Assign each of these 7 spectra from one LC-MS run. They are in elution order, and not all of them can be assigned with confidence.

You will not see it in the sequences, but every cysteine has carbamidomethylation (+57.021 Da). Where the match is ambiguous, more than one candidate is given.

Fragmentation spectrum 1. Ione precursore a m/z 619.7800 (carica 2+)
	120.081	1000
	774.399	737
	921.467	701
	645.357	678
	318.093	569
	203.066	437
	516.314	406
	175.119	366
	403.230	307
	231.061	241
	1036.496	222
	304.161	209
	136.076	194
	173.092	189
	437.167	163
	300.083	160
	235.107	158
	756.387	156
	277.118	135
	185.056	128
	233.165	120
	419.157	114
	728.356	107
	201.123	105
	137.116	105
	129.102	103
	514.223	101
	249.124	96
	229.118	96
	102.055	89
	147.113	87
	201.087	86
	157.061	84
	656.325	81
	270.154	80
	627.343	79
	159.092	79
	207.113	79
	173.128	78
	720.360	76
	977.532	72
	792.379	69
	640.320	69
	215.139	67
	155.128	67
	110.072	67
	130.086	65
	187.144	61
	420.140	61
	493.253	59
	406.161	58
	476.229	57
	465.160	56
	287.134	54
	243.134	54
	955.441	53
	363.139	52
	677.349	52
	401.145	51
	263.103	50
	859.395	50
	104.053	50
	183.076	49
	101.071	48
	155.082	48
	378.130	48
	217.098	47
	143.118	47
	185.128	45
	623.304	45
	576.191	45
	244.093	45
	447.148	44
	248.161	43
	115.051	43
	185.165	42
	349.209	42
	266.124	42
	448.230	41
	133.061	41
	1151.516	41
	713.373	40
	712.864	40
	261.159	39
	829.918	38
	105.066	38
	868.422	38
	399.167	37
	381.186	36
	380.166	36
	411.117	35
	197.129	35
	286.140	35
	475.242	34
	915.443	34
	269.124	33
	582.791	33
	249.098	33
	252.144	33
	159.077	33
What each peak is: 175.119: y1; 304.161: y2; 403.230: y3; 516.314: y4; 645.357: y5; 774.399: y6; 921.467: y7; 1036.496: y8; 1151.516: y9; 203.066: b2; 318.093: b3; 465.160: b4; 287.134: y2-NH3; 627.343: y5-H2O; 756.387: y6-H2O; 185.056: b2-H2O; 300.083: b3-H2O; 447.148: b4-H2O; 576.191: b5-H2O; 437.167: a4; 201.123: internal-VE-CO; 215.139: internal-EL-CO; 229.118: internal-VE; 231.061: internal-N(+0.98)D; 235.107: internal-DF-CO; 243.134: internal-EL; 249.124: internal-FE-CO; 263.103: internal-DF; 277.118: internal-FE; 378.130: internal-N(+0.98)DF; 406.161: internal-FEE; 102.055: Imm-E; 120.081: Imm-F
Best match: SN(+0.98)DFEELVER (very high, 99%)
Error: -0.7 ppm

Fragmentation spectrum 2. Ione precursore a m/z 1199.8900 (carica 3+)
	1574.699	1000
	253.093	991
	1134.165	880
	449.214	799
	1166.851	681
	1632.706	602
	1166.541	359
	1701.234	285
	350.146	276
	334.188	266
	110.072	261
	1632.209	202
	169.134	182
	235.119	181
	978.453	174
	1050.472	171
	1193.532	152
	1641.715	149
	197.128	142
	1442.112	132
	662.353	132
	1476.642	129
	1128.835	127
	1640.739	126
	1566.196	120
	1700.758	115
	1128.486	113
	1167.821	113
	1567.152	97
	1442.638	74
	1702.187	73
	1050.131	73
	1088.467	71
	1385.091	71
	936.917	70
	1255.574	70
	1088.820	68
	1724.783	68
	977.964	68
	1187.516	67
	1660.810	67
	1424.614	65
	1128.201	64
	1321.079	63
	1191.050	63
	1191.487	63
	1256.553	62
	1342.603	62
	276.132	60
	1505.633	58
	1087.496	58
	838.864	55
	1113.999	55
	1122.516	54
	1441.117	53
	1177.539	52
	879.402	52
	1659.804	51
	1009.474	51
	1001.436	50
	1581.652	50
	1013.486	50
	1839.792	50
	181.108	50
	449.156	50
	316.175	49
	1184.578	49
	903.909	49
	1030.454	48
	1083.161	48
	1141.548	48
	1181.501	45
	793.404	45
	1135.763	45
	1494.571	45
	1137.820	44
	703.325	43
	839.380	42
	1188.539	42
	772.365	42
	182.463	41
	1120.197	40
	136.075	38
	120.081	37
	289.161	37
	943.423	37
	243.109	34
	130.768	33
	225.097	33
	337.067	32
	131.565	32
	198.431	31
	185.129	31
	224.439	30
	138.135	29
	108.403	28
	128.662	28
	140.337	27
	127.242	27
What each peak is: 289.161: y2; 662.353: y5; 793.404: y6; 1013.486: y8; 1141.548: y9; 1255.574: y10; 1342.603: y11; 1724.783: y15; 1839.792: y16; 1441.117: y24^2; 1476.642: y25^2; 1574.699: y27^2; 1632.209: y28^2; 1700.758: y29^2; 1134.165: y29^3; 197.128: b2; 334.188: b3; 449.214: b4; 879.402: b15^2; 936.917: b16^2; 1001.436: b17^2; 1321.079: b24^2; 1566.196: y27-NH3^2; 316.175: b3-H2O; 169.134: a2; 1193.532: prec-H2O^3; 110.072: Imm-H; 120.081: Imm-F; 136.075: Imm-Y; 1632.706: y28^2 13C
Best match: VPHDPVALEEHFRDDDEGPVSNQGYMPYLNR via the M+1 peak (high, 90%)

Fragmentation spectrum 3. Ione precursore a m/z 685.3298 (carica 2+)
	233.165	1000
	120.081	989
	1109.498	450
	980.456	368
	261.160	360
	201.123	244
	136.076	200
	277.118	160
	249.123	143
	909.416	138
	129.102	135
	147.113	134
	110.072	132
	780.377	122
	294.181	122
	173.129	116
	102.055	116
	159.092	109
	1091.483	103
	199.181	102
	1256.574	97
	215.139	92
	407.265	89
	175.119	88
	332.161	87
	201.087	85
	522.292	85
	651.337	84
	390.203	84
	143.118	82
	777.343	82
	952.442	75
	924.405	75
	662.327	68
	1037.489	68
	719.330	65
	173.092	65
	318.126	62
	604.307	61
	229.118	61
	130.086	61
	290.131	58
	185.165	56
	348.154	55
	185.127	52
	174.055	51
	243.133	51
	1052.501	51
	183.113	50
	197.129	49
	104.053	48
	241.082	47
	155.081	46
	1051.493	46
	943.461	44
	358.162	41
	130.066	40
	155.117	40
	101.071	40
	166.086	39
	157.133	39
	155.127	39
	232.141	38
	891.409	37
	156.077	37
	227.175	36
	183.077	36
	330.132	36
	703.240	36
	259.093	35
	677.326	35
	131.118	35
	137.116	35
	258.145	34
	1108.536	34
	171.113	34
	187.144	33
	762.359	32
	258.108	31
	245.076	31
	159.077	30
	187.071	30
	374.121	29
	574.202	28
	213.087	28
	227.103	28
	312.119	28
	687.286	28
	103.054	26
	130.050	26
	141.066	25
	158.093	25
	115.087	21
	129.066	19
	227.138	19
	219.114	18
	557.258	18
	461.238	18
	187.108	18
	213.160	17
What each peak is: 147.113: y1; 294.181: y2; 407.265: y3; 522.292: y4; 651.337: y5; 780.377: y6; 909.416: y7; 980.456: y8; 1109.498: y9; 1256.574: y10; 261.160: b2; 390.203: b3; 461.238: b4; 719.330: b6; 129.102: y1-H2O; 130.086: y1-NH3; 891.409: y7-H2O; 1091.483: y9-H2O; 233.165: a2; 173.092: internal-EA-CO; 183.077: internal-EA-H2O; 201.087: internal-EA; 201.123: internal-DL-CO; 229.118: internal-DL; 241.082: internal-EE-H2O; 245.076: internal-Q(+0.98)D; 249.123: internal-FE-CO; 259.093: internal-EE; 277.118: internal-FE; 312.119: internal-EAE-H2O; 330.132: internal-EAE; 348.154: internal-FEA; 358.162: internal-Q(+0.98)DL; 374.121: internal-EQ(+0.98)D; 102.055: Imm-E; 120.081: Imm-F
Best match: LFEAEEQ(+0.98)DLFK (very high, 99%)
Error: +0.1 ppm

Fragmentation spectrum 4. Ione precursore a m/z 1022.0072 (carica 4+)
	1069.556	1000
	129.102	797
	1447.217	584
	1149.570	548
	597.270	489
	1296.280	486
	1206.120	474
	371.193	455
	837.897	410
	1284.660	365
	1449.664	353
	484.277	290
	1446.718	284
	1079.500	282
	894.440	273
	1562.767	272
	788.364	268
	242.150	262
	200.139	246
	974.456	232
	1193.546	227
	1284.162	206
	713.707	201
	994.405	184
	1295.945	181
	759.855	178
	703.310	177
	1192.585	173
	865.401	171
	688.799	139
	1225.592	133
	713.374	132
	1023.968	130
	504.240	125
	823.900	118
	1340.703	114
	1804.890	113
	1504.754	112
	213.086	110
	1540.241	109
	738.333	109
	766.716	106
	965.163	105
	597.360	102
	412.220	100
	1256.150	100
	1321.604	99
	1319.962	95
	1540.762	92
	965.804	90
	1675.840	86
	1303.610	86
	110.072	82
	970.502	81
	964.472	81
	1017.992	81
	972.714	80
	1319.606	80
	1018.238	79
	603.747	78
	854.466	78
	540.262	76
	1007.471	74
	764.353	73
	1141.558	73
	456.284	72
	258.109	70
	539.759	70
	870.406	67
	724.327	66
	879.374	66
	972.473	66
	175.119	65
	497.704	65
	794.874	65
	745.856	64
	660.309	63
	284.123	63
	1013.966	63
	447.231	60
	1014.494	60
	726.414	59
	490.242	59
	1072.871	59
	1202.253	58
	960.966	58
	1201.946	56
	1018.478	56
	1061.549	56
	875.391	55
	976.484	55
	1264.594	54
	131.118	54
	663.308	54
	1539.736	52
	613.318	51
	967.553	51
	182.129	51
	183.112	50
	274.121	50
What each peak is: 175.119: y1; 970.502: y16^2; 1069.556: y18^2; 713.374: y18^3; 1149.570: y19^2; 766.716: y19^3; 1206.120: y20^2; 1284.162: y22^2; 1340.703: y23^2; 200.139: b2; 412.220: b4; 870.406: b9; 1007.471: b10; 504.240: b10^2; 539.759: b11^2; 1193.546: b12; 597.270: b12^2; 703.310: b14^2; 759.855: b15^2; 788.364: b16^2; 837.897: b17^2; 894.440: b18^2; 974.456: b19^2; 182.129: b2-H2O; 183.112: b2-NH3; 1013.966: b20-H2O^2; 213.086: internal-PD; 242.150: internal-QL; 258.109: internal-QE; 274.121: internal-CL; 284.123: internal-APD; 371.193: internal-LQE; 484.277: internal-LLQ(+0.98)Q; 110.072: Imm-H; 540.262: b11^2 13C; 713.707: y18^3 13C; 1284.660: y22^2 13C
Best match: KAPDAGGCLHADPDLGVLCPTGCQLQEALLQ(+0.98)QERPIR (very low, 25%) or KAPDAGGCLHADPDLGVLCPTGCQLQEALLQQ(+0.98)ERPIR (very low, 25%) or KAPDAGGCLHADPDLGVLCPTGCQLQ(+0.98)EALLQQERPIR (very low, 20%) or KAPDAGGCLHADPDLGVLCPTGCQ(+0.98)LQEALLQQERPIR (very low, 15%)
Positional isomers that this scan does not fully resolve.

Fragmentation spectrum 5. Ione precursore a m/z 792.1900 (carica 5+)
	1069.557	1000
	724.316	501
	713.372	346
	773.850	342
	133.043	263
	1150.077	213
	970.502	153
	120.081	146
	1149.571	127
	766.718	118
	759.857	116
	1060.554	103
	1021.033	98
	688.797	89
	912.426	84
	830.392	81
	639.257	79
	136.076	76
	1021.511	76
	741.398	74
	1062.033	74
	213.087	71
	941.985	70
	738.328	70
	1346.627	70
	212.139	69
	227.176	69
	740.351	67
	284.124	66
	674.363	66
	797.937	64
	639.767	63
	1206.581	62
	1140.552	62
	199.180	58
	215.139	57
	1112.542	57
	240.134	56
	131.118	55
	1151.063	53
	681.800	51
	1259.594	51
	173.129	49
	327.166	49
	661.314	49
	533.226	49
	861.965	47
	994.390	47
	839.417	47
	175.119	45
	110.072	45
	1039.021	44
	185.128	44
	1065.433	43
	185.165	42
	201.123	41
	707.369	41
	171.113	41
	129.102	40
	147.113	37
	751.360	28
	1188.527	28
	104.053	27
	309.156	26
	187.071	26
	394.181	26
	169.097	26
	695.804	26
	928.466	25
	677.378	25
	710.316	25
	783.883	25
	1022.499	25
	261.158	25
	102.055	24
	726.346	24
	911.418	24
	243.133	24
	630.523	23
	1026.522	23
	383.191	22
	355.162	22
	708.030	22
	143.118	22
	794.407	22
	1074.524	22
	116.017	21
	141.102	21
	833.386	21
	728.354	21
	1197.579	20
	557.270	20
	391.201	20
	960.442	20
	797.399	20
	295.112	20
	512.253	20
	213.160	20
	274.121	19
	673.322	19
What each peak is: 175.119: y1; 677.378: y11^2; 741.398: y12^2; 797.937: y13^2; 861.965: y14^2; 941.985: y15^2; 970.502: y16^2; 1021.033: y17^2; 1069.557: y18^2; 713.372: y18^3; 1149.571: y19^2; 766.718: y19^3; 169.097: b2; 284.124: b3; 355.162: b4; 1065.433: b11; 533.226: b11^2; 639.257: b13^2; 695.804: b14^2; 724.316: b15^2; 773.850: b16^2; 830.392: b17^2; 1060.554: y18-H2O^2; 1140.552: y19-H2O^2; 141.102: a2; 327.166: a4; 143.118: internal-LG-CO; 171.113: internal-LG; 185.128: internal-AL; 185.165: internal-VL-CO; 187.071: internal-DA; 199.180: internal-LL-CO; 213.087: internal-PD; 213.160: internal-VL; 215.139: internal-LQ(+0.98)-CO; 227.176: internal-LL; 243.133: internal-LQ(+0.98); 274.121: internal-CL; 383.191: internal-PDLG; 102.055: Imm-E; 110.072: Imm-H; 133.043: Imm-C(cam); 1150.077: y19^2 13C
Best match: APDAGGCLHADPDLGVLCPTGCQLQEALLQ(+0.98)QERPIR (low, 45%) or APDAGGCLHADPDLGVLCPTGCQLQEALLQQ(+0.98)ERPIR (low, 45%) or APDAGGCLHADPDLGVLCPTGCQLQ(+0.98)EALLQQERPIR (very low, 5%)
Positional isomers that this scan does not fully resolve.

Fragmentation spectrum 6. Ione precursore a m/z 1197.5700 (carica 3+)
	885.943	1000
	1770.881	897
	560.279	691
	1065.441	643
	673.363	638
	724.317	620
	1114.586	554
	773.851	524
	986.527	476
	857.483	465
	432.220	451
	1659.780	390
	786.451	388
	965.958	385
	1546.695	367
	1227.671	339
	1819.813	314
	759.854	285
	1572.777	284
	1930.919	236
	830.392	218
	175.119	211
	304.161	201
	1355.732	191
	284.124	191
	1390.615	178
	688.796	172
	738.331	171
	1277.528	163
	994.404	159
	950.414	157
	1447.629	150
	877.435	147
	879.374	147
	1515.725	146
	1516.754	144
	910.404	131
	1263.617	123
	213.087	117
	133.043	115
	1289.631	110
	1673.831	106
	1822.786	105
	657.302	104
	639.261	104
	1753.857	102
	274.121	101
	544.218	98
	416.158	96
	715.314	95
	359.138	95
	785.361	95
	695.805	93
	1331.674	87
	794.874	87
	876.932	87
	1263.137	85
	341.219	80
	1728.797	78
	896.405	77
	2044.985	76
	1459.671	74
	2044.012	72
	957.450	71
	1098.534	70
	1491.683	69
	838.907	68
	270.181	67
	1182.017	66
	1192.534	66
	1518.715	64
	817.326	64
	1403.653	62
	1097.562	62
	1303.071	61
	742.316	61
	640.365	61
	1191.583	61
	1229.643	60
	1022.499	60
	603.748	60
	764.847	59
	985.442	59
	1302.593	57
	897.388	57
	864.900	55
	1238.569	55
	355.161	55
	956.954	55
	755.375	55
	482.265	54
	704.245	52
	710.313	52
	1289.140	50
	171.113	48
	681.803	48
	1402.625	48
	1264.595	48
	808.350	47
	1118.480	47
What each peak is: 175.119: y1; 304.161: y2; 432.220: y3; 560.279: y4; 673.363: y5; 786.451: y6; 857.483: y7; 986.527: y8; 1114.586: y9; 1227.671: y10; 1355.732: y11; 1572.777: y13; 1673.831: y14; 1770.881: y15; 885.943: y15^2; 1930.919: y16; 965.958: y16^2; 2044.012: y17; 1022.499: y17^2; 1263.137: y22^2; 284.124: b3; 355.161: b4; 742.316: b8; 879.374: b9; 950.414: b10; 1065.441: b11; 1277.528: b13; 639.261: b13^2; 1390.615: b14; 695.805: b14^2; 1447.629: b15; 724.317: b15^2; 1546.695: b16; 773.851: b16^2; 1659.780: b17; 830.392: b17^2; 1819.813: b18; 910.404: b18^2; 1182.017: b23^2; 1302.593: b25^2; 1402.625: b27^2; 1097.562: y9-NH3; 1753.857: y15-NH3; 876.932: y15-H2O^2; 877.435: y15-NH3^2; 956.954: y16-H2O^2; 957.450: y16-NH3^2; 715.314: b15-H2O^2; 764.847: b16-H2O^2; 171.113: internal-LG; 213.087: internal-PD; 270.181: internal-LGV; 274.121: internal-CL; 359.138: internal-CPT; 416.158: internal-CPTG; 482.265: internal-PDLGV; 544.218: internal-PTGCQ; 657.302: internal-PTGCQL; 133.043: Imm-C(cam)
Best match: APDAGGCLHADPDLGVLCPTGCQLQEALLQQER via the M+1 peak (high, 90%)

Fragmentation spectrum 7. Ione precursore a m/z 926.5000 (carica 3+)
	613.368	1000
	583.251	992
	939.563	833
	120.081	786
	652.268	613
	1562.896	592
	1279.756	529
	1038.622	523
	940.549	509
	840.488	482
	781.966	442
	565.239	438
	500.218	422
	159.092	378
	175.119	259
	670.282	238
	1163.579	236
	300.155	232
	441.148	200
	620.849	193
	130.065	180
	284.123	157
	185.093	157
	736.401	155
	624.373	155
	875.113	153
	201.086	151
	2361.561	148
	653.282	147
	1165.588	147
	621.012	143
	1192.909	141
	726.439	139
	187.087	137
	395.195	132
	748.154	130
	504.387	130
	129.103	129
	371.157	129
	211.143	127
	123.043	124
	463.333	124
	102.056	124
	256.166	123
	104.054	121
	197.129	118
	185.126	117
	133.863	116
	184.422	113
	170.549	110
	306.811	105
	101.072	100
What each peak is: 175.119: y1; 613.368: y5; 726.439: y6; 840.488: y7; 939.563: y8; 1038.622: y9; 1279.756: y11; 1562.896: y14; 781.966: y14^2; 101.072: Imm-Q; 102.056: Imm-E; 159.092: Imm-W
Best match: (+43.01)-ETWTANVGKGQPSVLQVVNLPIVER (moderate, 75%) or ETWTANVGK(+43.01)GQPSVLQVVNLPIVER (very low, 10%)
Positional isomers that this scan does not fully resolve.

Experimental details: Sample from Homo sapiens. The sample: material: formalin-fixed paraffin-embedded tumor tissue; clinical group: diffuse large B-cell lymphoma; mixed: patient tumor and super-SILAC cell line standard; extract: tryptic peptides, strong anion exchange fractionation. Protease used: trypsin. How were the ions fragmented? By HCD.